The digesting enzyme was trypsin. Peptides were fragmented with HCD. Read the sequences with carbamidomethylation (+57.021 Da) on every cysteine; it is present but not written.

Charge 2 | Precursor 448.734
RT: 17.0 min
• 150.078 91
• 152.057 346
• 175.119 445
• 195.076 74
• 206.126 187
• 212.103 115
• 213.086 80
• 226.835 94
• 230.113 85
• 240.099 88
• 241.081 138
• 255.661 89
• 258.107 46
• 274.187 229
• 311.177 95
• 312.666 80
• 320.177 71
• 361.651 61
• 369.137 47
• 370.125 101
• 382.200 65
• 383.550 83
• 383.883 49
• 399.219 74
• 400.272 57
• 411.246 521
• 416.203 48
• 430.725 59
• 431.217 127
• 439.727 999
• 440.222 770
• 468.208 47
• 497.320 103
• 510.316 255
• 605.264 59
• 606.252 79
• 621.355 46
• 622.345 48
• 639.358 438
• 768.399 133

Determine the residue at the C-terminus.
Arginine, R.

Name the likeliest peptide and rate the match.
- QEEVHVR	near certain

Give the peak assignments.
* 175.119 = y1
* 230.113 = a2
* 240.099 = b2-H2O
* 241.081 = b2-NH3
* 255.661 = y4(2+)
* 258.107 = b2
* 274.187 = y2
* 311.177 = y5-H2O(2+)
* 369.137 = b3-H2O
* 370.125 = b3-NH3
* 411.246 = y3
* 439.727 = parent-H2O(2+)
* 440.222 = parent-NH3(2+)
* 468.208 = b4-H2O
* 510.316 = y4
* 605.264 = b5-H2O
* 606.252 = b5-NH3
* 639.358 = y5
* 768.399 = y6

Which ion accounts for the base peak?
At m/z 439.727 the ion is parent-H2O(2+), which denotes the whole peptide after loss of water.

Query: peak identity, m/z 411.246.
m/z 411.246, ion y3, the last 3 residues (HVR), charge 1+.

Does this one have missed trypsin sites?
Missed sites: 0.

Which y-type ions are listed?
y1, y2, y3, y4, y5 and y6.